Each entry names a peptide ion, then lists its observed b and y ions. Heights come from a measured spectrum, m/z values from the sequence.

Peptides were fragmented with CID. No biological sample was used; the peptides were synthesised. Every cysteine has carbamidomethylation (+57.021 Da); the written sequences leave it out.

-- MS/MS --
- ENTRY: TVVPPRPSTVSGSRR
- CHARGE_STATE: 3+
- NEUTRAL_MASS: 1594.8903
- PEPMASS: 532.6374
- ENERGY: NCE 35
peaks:
{648.86, 1.000} <y12^2> / {698.39, 0.679} <y13^2> / {494.30, 0.294} <b5>
{201.12, 0.142} <b2> / {650.40, 0.117} <b6> / {747.45, 0.115} <b7>
{747.93, 0.115} <y14^2> / {600.33, 0.115} <y11^2> / {475.27, 0.105} <y4>
{711.40, 0.091} <b14^2> / {175.12, 0.082} <y1> / {468.27, 0.078} <b9^2>
{661.37, 0.069} <y6> / {562.31, 0.067} <y5> / {418.25, 0.062} <y3>
{633.35, 0.058} <b13^2> / {473.76, 0.048} <y9^2> / {589.83, 0.037} <b12^2>
{300.19, 0.037} <b3> / {762.42, 0.036} <y7> / {935.53, 0.035} <b9>
{397.24, 0.033} <b4> / {561.32, 0.028} <b11^2> / {849.45, 0.026} <y8>
{281.66, 0.023} <y5^2> / {238.14, 0.023} <y4^2> / {374.23, 0.023} <b7^2>
{551.81, 0.022} <y10^2> / {381.71, 0.021} <y7^2> / {425.23, 0.019} <y8^2>
{166.11, 0.018} <y2^2> / {331.19, 0.017} <y6^2> / {331.22, 0.017} <y2>
{834.48, 0.016} <b8> / {1034.60, 0.011} <b10> / {946.51, 0.009} <y9>
{325.70, 0.009} <b6^2> / {1121.63, 0.003} <b11> / {1199.66, 0.001} <y11>
{1178.65, 0.001} <b12>

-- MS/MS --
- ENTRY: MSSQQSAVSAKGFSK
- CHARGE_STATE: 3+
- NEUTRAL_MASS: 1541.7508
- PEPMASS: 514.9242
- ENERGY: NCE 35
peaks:
{706.36, 1.000} <y14^2> / {662.85, 0.829} <y13^2> / {555.30, 0.123} <y11^2>
{491.27, 0.077} <y10^2> / {619.33, 0.060} <y12^2> / {219.08, 0.053} <b2>
{191.11, 0.027} <y3^2> / {724.40, 0.026} <y7> / {362.70, 0.025} <y7^2>
{698.83, 0.017} <b14^2> / {412.24, 0.015} <y8^2> / {438.23, 0.013} <y4>
{447.76, 0.011} <y9^2> / {823.47, 0.010} <y8> / {434.17, 0.009} <b4>
{655.31, 0.008} <b13^2> / {720.30, 0.006} <b7> / {819.37, 0.006} <b8>
{566.33, 0.006} <y5> / {637.37, 0.005} <y6> / {562.23, 0.005} <b5>
{649.26, 0.005} <b6> / {319.19, 0.004} <y6^2> / {981.54, 0.004} <y10>
{381.21, 0.003} <y3> / {306.11, 0.003} <b3> / {234.14, 0.002} <y2>
{894.50, 0.002} <y9> / {553.27, 0.002} <b11^2> / {977.44, 0.002} <b10>
{1109.59, 0.001} <y11> / {147.11, 0.001} <y1> / {1237.65, 0.001} <y12>
{1324.69, 0.001} <y13> / {906.40, 0.001} <b9>

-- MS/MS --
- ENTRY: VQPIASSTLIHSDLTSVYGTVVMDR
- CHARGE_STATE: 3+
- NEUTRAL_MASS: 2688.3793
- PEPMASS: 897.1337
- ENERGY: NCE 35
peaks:
{1231.63, 1.000} <y23^2> / {940.46, 0.413} <y8> / {777.39, 0.228} <y7>
{1126.56, 0.153} <y10> / {1126.56, 0.153} <y21^2> / {520.25, 0.096} <y4>
{520.27, 0.096} <y9^2> / {875.47, 0.083} <b17^2> / {720.37, 0.072} <y6>
{957.00, 0.060} <b18^2> / {1091.05, 0.054} <y20^2> / {1039.52, 0.051} <y9>
{421.19, 0.045} <y3> / {1135.11, 0.045} <b22^2> / {619.32, 0.040} <y5>
{1200.63, 0.037} <b23^2> / {825.94, 0.032} <b16^2> / {1047.53, 0.029} <y19^2>
{840.41, 0.024} <y15^2> / {1183.11, 0.021} <y22^2> / {1227.60, 0.019} <y11>
{614.31, 0.016} <y11^2> / {784.42, 0.016} <b8> / {1004.01, 0.013} <y18^2>
{953.49, 0.011} <y17^2> / {771.88, 0.011} <y14^2> / {675.36, 0.010} <b13^2>
{1349.71, 0.009} <b13> / {470.73, 0.009} <y8^2> / {438.27, 0.009} <b4>
{290.15, 0.009} <y2> / {509.31, 0.008} <b5> / {1462.79, 0.008} <b14>
{683.37, 0.008} <b7> / {617.84, 0.008} <b12^2> / {1234.68, 0.006} <b12>
{1563.84, 0.005} <b15> / {1147.65, 0.005} <b11> / {1749.94, 0.004} <b17>
{596.34, 0.004} <b6> / {1340.69, 0.003} <y12> / {1010.59, 0.003} <b10>
{1679.81, 0.003} <y15> / {897.50, 0.002} <b9> / {325.19, 0.002} <b3>
{1295.66, 0.002} <y24^2> / {310.17, 0.001} <y5^2> / {574.33, 0.001} <b11^2>
{1455.71, 0.001} <y13> / {389.20, 0.001} <y7^2> / {1792.89, 0.001} <y16>
{1913.00, 0.001} <b18>

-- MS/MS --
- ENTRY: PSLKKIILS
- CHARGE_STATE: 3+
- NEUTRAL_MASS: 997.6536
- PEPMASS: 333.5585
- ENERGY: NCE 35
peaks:
{447.31, 1.000} <b8^2> / {390.77, 0.135} <b7^2> / {451.31, 0.106} <y8^2>
{106.05, 0.096} <y1> / {185.09, 0.034} <b2> / {277.69, 0.033} <b5^2>
{219.13, 0.025} <y2> / {667.45, 0.019} <b6> / {407.79, 0.017} <y7^2>
{426.27, 0.016} <b4> / {213.64, 0.006} <b4^2> / {554.37, 0.005} <b5>
{573.40, 0.005} <y5> / {351.25, 0.003} <y6^2> / {445.30, 0.002} <y4>
{780.53, 0.001} <b7> / {287.20, 0.001} <y5^2> / {701.49, 0.001} <y6>

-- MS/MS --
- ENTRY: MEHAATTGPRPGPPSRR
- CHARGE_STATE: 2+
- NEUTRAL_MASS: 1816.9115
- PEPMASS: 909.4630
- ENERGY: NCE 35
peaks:
{1019.59, 1.000} <y9> / {612.36, 0.332} <y5> / {1206.57, 0.087} <b12>
{799.34, 0.087} <b8> / {510.30, 0.043} <y9^2> / {766.43, 0.043} <y7>
{922.53, 0.036} <y8> / {843.94, 0.035} <y16^2> / {515.30, 0.034} <y4>
{779.42, 0.028} <y15^2> / {822.41, 0.027} <b16^2> / {1076.61, 0.024} <y10>
{896.39, 0.020} <b9> / {400.17, 0.016} <b8^2> / {641.27, 0.013} <b6>
{675.37, 0.012} <y13^2> / {744.36, 0.011} <b15^2> / {575.28, 0.011} <b11^2>
{1177.65, 0.010} <y11> / {652.31, 0.010} <b13^2> / {1303.62, 0.009} <b13>
{742.32, 0.009} <b7> / {589.33, 0.008} <y11^2> / {538.81, 0.008} <y10^2>
{1557.84, 0.007} <y15> / {331.22, 0.006} <y2> / {461.77, 0.005} <y8^2>
{469.19, 0.004} <b4> / {398.15, 0.003} <b3> / {261.09, 0.002} <b2>
{418.25, 0.002} <y3> / {1400.67, 0.002} <b14> / {540.22, 0.001} <b5>
{1278.70, 0.001} <y12> / {1420.78, 0.001} <y14>

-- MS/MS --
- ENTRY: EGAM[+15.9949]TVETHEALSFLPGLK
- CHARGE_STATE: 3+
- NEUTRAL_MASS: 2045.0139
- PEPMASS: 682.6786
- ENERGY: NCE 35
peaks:
{761.46, 1.000} <y7> / {721.39, 0.992} <y13^2> / {821.45, 0.779} <y15^2>
{674.42, 0.602} <y6> / {770.92, 0.470} <y14^2> / {656.87, 0.452} <y12^2>
{874.54, 0.430} <y8> / {414.27, 0.349} <y4> / {527.36, 0.265} <y5>
{894.96, 0.163} <y16^2> / {643.29, 0.156} <b12^2> / {606.34, 0.122} <y11^2>
{381.23, 0.114} <y7^2> / {945.58, 0.103} <y9> / {437.77, 0.083} <y8^2>
{816.88, 0.075} <b15^2> / {551.23, 0.070} <b10^2> / {893.92, 0.063} <b17^2>
{1074.62, 0.057} <y10> / {734.30, 0.051} <b7> / {835.35, 0.047} <b8>
{950.46, 0.040} <b18^2> / {486.71, 0.036} <b9^2> / {506.19, 0.027} <b5>
{760.34, 0.022} <b14^2> / {317.22, 0.022} <y3> / {405.14, 0.021} <b4>
{865.41, 0.017} <b16^2> / {473.29, 0.016} <y9^2> / {1172.49, 0.016} <b11>
{260.20, 0.010} <y2> / {264.18, 0.008} <y5^2> / {258.11, 0.007} <b3>
{1285.57, 0.007} <b12> / {972.41, 0.005} <b9> / {1312.73, 0.005} <y12>
{1211.68, 0.002} <y11>

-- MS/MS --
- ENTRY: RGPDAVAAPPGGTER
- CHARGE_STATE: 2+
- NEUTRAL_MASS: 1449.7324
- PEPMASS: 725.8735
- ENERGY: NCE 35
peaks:
{1025.54, 1.000} <y11> / {426.21, 0.654} <b4> / {738.39, 0.207} <b8>
{713.36, 0.162} <y7> / {1276.63, 0.124} <b14> / {1294.64, 0.085} <y14>
{667.35, 0.081} <b7> / {855.43, 0.071} <y9> / {954.50, 0.062} <y10>
{647.82, 0.059} <y14^2> / {784.39, 0.057} <y8> / {596.32, 0.051} <b6>
{497.25, 0.043} <b5> / {989.52, 0.029} <b11> / {1237.62, 0.028} <y13>
{835.44, 0.028} <b9> / {616.30, 0.023} <y6> / {311.18, 0.020} <b3>
{1147.59, 0.020} <b13> / {638.82, 0.017} <b14^2> / {519.25, 0.015} <y5>
{462.23, 0.013} <y4> / {1046.54, 0.012} <b12> / {428.22, 0.010} <y9^2>
{619.31, 0.009} <y13^2> / {495.26, 0.009} <b11^2> / {932.49, 0.009} <b10>
{418.22, 0.007} <b9^2> / {334.18, 0.007} <b7^2> / {513.27, 0.007} <y11^2>
{304.16, 0.007} <y2> / {570.79, 0.007} <y12^2> / {574.30, 0.006} <b13^2>
{357.18, 0.005} <y7^2> / {1140.56, 0.004} <y12> / {214.13, 0.004} <b2>
{405.21, 0.004} <y3>

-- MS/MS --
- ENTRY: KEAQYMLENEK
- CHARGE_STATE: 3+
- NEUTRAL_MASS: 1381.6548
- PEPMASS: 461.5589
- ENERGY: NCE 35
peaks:
{632.33, 1.000} <y5> / {620.30, 0.672} <b5> / {519.24, 0.467} <y4>
{432.72, 0.433} <b7^2> / {376.18, 0.421} <b6^2> / {316.67, 0.201} <y5^2>
{751.34, 0.184} <b6> / {382.19, 0.150} <y6^2> / {763.37, 0.109} <y6>
{310.66, 0.103} <b5^2> / {390.20, 0.096} <y3> / {260.12, 0.086} <y4^2>
{229.12, 0.056} <b4^2> / {497.24, 0.049} <b8^2> / {147.11, 0.043} <y1>
{258.14, 0.042} <b2> / {329.18, 0.042} <b3> / {618.78, 0.034} <b10^2>
{276.16, 0.033} <y2> / {563.27, 0.016} <y9^2> / {627.79, 0.013} <y10^2>
{864.43, 0.013} <b7> / {554.26, 0.010} <b9^2> / {527.75, 0.010} <y8^2>
{926.43, 0.007} <y7> / {1107.51, 0.005} <b9> / {457.24, 0.004} <b4>
{165.09, 0.003} <b3^2> / {129.58, 0.002} <b2^2> / {1054.49, 0.001} <y8>

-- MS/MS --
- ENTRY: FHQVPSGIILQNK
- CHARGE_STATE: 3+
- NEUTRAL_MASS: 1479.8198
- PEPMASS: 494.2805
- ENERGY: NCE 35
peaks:
{433.73, 1.000} <b8^2> / {615.38, 0.557} <y5> / {502.30, 0.527} <y4>
{308.19, 0.399} <y5^2> / {546.81, 0.395} <b10^2> / {866.45, 0.285} <b8>
{389.21, 0.233} <y3> / {485.29, 0.149} <y9^2> / {610.84, 0.099} <b11^2>
{512.26, 0.085} <b4> / {753.37, 0.069} <b7> / {261.16, 0.054} <y2>
{393.25, 0.046} <y7^2> / {364.74, 0.043} <y6^2> / {377.19, 0.042} <b7^2>
{696.35, 0.032} <b6> / {251.65, 0.026} <y4^2> / {979.54, 0.023} <b9>
{348.68, 0.022} <b6^2> / {667.38, 0.021} <y12^2> / {667.86, 0.021} <b12^2>
{728.47, 0.019} <y6> / {785.49, 0.013} <y7> / {413.19, 0.012} <b3>
{305.16, 0.010} <b5^2> / {285.13, 0.009} <b2> / {872.52, 0.009} <y8>
{534.82, 0.006} <y10^2> / {609.31, 0.005} <b5> / {147.11, 0.003} <y1>
{256.63, 0.002} <b4^2> / {436.76, 0.001} <y8^2> / {143.07, 0.001} <b2^2>
{195.11, 0.001} <y3^2> / {1092.62, 0.001} <b10> / {207.10, 0.001} <b3^2>
{969.57, 0.001} <y9>

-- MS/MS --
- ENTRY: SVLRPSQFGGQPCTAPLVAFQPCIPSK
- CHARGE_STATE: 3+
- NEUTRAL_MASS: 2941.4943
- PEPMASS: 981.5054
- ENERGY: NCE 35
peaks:
{701.37, 1.000} <y6> / {793.89, 0.932} <b15^2> / {948.49, 0.745} <b18^2>
{1356.73, 0.680} <y12> / {1157.61, 0.427} <b11> / {1047.53, 0.406} <y9>
{678.87, 0.358} <y12^2> / {1057.55, 0.334} <b20^2> / {331.20, 0.312} <y3>
{829.42, 0.196} <y7> / {1586.77, 0.169} <b15> / {1259.68, 0.164} <y11>
{1146.60, 0.137} <y10> / {915.50, 0.097} <b8> / {758.37, 0.086} <b14^2>
{714.39, 0.065} <y13^2> / {957.48, 0.064} <y17^2> / {898.96, 0.064} <b17^2>
{640.38, 0.062} <b6> / {972.53, 0.057} <b9> / {456.29, 0.050} <b4>
{1254.66, 0.046} <b12> / {842.42, 0.046} <b16^2> / {768.44, 0.043} <b7>
{1427.77, 0.037} <y13> / {444.28, 0.035} <y4> / {1322.16, 0.034} <y24^2>
{1398.70, 0.031} <b26^2> / {579.31, 0.031} <b11^2> / {1244.11, 0.031} <y23^2>
{1528.82, 0.030} <y14> / {1195.59, 0.028} <y22^2> / {1014.51, 0.025} <y19^2>
{604.31, 0.023} <y5> / {630.34, 0.021} <y11^2> / {985.99, 0.021} <y18^2>
{1414.69, 0.021} <b13> / {458.26, 0.017} <b8^2> / {1515.74, 0.017} <b14>
{1378.70, 0.016} <y25^2> / {1785.90, 0.016} <y16> / {351.19, 0.016} <y6^2>
{1029.55, 0.016} <b10> / {553.35, 0.014} <b5> / {844.93, 0.013} <y15^2>
{515.28, 0.011} <b10^2> / {1152.07, 0.010} <y21^2> / {1895.98, 0.007} <b18>
{1967.02, 0.006} <b19> / {415.22, 0.006} <y7^2> / {1355.19, 0.006} <b25^2>
{1796.91, 0.005} <b17> / {524.27, 0.002} <y9^2> / {277.18, 0.002} <b5^2>
{1688.85, 0.001} <y15>

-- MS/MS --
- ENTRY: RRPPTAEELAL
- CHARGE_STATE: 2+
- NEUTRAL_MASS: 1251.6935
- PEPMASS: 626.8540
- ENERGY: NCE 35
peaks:
{469.25, 1.000} <b8^2> / {561.31, 0.761} <b10^2> / {525.79, 0.490} <b9^2>
{940.50, 0.350} <y9> / {404.72, 0.324} <b7^2> / {313.21, 0.158} <b2>
{340.20, 0.050} <b6^2> / {608.36, 0.047} <b5> / {548.80, 0.046} <y10^2>
{1096.60, 0.041} <y10> / {203.14, 0.027} <y2> / {808.44, 0.021} <b7>
{304.68, 0.019} <b5^2> / {1050.57, 0.015} <b9> / {937.48, 0.014} <b8>
{574.31, 0.014} <y5> / {679.40, 0.010} <b6> / {645.35, 0.007} <y6>
{316.22, 0.005} <y3> / {843.45, 0.005} <y8> / {1121.61, 0.003} <b10>
{445.27, 0.003} <y4> / {410.26, 0.002} <b3> / {746.39, 0.001} <y7>
{507.32, 0.001} <b4>

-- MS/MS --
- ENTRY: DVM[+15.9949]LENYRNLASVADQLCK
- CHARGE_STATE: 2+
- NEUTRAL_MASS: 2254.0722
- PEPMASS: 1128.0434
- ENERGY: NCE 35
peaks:
{1707.80, 1.000} <b15> / {548.29, 0.736} <y4> / {734.35, 0.730} <y6>
{1335.64, 0.637} <b11> / {920.45, 0.636} <y8> / {1521.74, 0.606} <b13>
{991.49, 0.357} <y9> / {1592.77, 0.345} <b14> / {826.41, 0.327} <y14^2>
{1264.60, 0.287} <b10> / {663.31, 0.285} <y5> / {1021.00, 0.280} <y17^2>
{1948.94, 0.277} <b17> / {1104.57, 0.261} <y10> / {833.42, 0.208} <y7>
{1422.67, 0.206} <b12> / {947.48, 0.182} <y16^2> / {1037.47, 0.181} <b8>
{420.23, 0.149} <y3> / {1835.86, 0.148} <b16> / {1218.61, 0.123} <y11>
{1537.78, 0.118} <y13> / {1651.82, 0.110} <y14> / {1374.72, 0.103} <y12>
{974.98, 0.099} <b17^2> / {1151.52, 0.072} <b9> / {1780.86, 0.064} <y15>
{918.43, 0.059} <b16^2> / {881.37, 0.056} <b7> / {769.39, 0.035} <y13^2>
{796.89, 0.027} <b14^2> / {576.26, 0.024} <b9^2> / {854.40, 0.023} <b15^2>
{632.80, 0.023} <b10^2> / {475.22, 0.022} <b4> / {668.32, 0.022} <b11^2>
{604.26, 0.021} <b5> / {362.14, 0.018} <b3> / {1893.95, 0.014} <y16>
{496.25, 0.014} <y9^2> / {718.31, 0.007} <b6>

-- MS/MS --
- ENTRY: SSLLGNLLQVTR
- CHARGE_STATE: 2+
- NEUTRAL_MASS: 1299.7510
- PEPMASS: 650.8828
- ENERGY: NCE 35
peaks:
{900.53, 1.000} <y8> / {503.29, 0.681} <y4> / {616.38, 0.506} <y5>
{375.24, 0.285} <y3> / {563.85, 0.256} <y10^2> / {843.50, 0.242} <y7>
{276.17, 0.239} <y2> / {1025.60, 0.231} <b10> / {1013.61, 0.215} <y9>
{1126.65, 0.201} <b11> / {1126.69, 0.201} <y10> / {926.53, 0.185} <b9>
{729.46, 0.178} <y6> / {401.24, 0.175} <b4> / {798.47, 0.160} <b8>
{685.39, 0.156} <b7> / {288.16, 0.138} <b3> / {507.31, 0.133} <y9^2>
{458.26, 0.051} <b5> / {572.30, 0.034} <b6> / {607.37, 0.017} <y11^2>
{422.26, 0.014} <y7^2> / {365.23, 0.011} <y6^2> / {450.77, 0.002} <y8^2>

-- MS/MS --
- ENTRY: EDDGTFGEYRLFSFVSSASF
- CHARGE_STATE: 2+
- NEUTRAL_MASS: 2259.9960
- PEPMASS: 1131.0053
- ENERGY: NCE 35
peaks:
{1066.48, 1.000} <y19^2> / {1008.97, 0.725} <y18^2> / {1763.79, 0.719} <b15>
{1430.62, 0.590} <b12> / {969.43, 0.521} <b17^2> / {1004.95, 0.465} <b18^2>
{925.92, 0.452} <b16^2> / {1283.55, 0.362} <b11> / {831.39, 0.354} <y8>
{1247.64, 0.330} <y11> / {951.46, 0.318} <y17^2> / {498.22, 0.293} <y5>
{882.40, 0.275} <b15^2> / {1170.47, 0.236} <b10> / {978.46, 0.235} <y9>
{1664.72, 0.221} <b14> / {1517.65, 0.220} <b13> / {872.42, 0.213} <y15^2>
{597.29, 0.204} <y6> / {922.95, 0.203} <y16^2> / {832.86, 0.192} <b14^2>
{1410.71, 0.185} <y12> / {851.31, 0.138} <b8> / {1596.77, 0.134} <y14>
{744.36, 0.124} <y7> / {715.81, 0.122} <b12^2> / {1850.82, 0.121} <b16>
{1539.75, 0.111} <y13> / {665.24, 0.107} <b6> / {585.74, 0.102} <b10^2>
{624.32, 0.085} <y11^2> / {770.38, 0.084} <y13^2> / {722.26, 0.081} <b7>
{411.19, 0.075} <y4> / {759.33, 0.074} <b13^2> / {642.28, 0.068} <b11^2>
{518.17, 0.062} <b5> / {417.13, 0.038} <b4> / {1901.91, 0.032} <y17>
{1844.89, 0.021} <y16> / {360.10, 0.013} <b3> / {324.16, 0.011} <y3>